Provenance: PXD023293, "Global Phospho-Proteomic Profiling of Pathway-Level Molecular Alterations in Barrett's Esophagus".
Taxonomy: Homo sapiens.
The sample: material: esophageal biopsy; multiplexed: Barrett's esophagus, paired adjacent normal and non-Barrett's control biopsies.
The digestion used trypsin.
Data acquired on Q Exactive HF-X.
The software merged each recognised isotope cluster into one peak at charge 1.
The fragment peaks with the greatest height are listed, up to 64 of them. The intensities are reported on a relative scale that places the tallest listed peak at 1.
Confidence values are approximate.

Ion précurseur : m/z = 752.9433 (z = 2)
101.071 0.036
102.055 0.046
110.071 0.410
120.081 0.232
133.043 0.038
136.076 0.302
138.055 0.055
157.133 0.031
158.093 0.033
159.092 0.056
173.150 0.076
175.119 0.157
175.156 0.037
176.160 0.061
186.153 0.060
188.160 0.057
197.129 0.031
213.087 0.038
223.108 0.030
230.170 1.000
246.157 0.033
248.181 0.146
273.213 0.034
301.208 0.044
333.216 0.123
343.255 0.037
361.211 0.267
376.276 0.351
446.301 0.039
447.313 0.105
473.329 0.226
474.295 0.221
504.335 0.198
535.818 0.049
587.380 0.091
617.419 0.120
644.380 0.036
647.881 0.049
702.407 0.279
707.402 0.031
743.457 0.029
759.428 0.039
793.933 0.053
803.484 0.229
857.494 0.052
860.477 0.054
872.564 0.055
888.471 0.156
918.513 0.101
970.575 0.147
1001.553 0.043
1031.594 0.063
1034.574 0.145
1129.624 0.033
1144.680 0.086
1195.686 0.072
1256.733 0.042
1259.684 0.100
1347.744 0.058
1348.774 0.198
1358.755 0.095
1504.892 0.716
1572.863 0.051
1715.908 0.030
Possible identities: {"(tmt)-MLLDGEIGAK(tmt)": "confident"}
PTMs: a TMT 6/10/11-plex tag on the N-terminus and a TMT 6/10/11-plex tag on K10
Elemental formula: C61[13C]8H119N13[15N]2O19S
Precursor mass error: -1.1 ppm
Share of listed intensity explained: 55%
Bonds covered: 9 of 9
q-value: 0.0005
Measured neutral mass: 1503.872 Da
Order taken from the database: none
Fragment assignments: 376.276: y(1), 447.313: y(2), 504.335: y(3), 617.419: y(4), 803.484: y(6), 918.513: y(7), 1031.594: y(8), 1144.680: y(9), 361.211: b(1), 474.295: b(2), 587.380: b(3), 702.407: b(4), 759.428: b(5), 888.471: b(6), 1001.553: b(7), 1129.624: b(9), 333.216: a(1), 446.301: a(2), 860.477: a(6), 1504.892: precursor, 102.055: imm(E), 230.170: intact tag